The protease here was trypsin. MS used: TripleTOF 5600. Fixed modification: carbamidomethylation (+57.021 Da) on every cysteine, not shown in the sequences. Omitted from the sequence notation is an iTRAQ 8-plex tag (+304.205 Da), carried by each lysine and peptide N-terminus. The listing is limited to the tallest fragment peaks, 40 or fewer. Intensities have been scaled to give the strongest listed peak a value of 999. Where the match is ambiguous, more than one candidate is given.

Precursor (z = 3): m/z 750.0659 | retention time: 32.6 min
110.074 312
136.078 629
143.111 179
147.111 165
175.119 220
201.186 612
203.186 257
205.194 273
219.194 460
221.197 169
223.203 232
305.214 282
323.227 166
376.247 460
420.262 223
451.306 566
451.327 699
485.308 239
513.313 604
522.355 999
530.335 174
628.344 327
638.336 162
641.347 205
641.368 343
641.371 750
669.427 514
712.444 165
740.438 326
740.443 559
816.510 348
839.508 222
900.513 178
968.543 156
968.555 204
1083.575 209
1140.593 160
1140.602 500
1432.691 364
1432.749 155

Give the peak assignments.
mz,ion
451.33,y1
522.36,y2
669.43,y3
376.25,b1
513.31,b2
641.37,b3
740.44,b4
839.51,b5
420.26,b5²⁺
968.54,b6
1083.58,b7
1140.59,b8
1432.69,b10
485.31,a2
712.44,a4
110.07,imm H
136.08,imm Y
305.21,tag ion

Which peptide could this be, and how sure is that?
AHQVVEDGYEFFAK
Reliability: 99%

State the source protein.
Serine/threonine-protein phosphatase (PPP1CA, A0ABI7XS10), residues 272 to 285; it is shared, with other genes numbering 1.

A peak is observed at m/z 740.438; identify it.
The peak at m/z 740.438 belongs to b4, i.e. the first 4 residues (AHQV), charge 1+.

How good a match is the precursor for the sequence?
m/z (calc) = 750.0668; error = -1.2 ppm.

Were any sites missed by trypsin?
The peptide contains none.